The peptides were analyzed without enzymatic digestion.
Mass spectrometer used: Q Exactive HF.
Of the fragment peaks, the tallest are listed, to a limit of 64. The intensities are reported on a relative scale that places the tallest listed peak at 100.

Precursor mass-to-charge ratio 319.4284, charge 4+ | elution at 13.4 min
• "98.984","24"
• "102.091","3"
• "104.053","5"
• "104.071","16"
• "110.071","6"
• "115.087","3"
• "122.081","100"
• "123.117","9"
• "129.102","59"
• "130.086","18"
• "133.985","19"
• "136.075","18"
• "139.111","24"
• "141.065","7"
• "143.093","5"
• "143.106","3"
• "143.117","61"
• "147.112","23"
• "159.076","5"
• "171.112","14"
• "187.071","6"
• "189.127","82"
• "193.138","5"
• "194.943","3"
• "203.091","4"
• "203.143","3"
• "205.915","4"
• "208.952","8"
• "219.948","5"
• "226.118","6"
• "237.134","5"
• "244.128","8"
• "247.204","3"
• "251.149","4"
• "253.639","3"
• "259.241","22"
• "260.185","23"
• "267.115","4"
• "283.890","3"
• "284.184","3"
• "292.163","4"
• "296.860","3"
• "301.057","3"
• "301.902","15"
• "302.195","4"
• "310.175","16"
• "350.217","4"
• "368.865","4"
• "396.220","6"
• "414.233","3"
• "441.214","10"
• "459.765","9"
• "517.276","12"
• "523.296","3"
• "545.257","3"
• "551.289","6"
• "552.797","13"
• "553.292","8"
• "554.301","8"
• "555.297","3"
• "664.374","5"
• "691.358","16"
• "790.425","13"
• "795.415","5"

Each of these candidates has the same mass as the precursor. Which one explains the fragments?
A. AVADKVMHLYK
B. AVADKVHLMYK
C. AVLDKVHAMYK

AVADKVHLMYK (B).

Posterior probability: 0.99
Fragment ions:
mz,ion
143.117,a2
129.102,y1-18
147.112,y1
136.075,immonium Y
130.086,y1-17
310.175,y2
691.358,y5
171.112,b2
552.797,y9^2+
790.425,y6
517.276,y8^2+
441.214,y3
459.765,y7^2+
554.301,y4
110.071,immonium H
104.053,immonium M
350.217,int(VHL)
368.865,y9^3+
292.163,y2-18
414.233,int(VADK)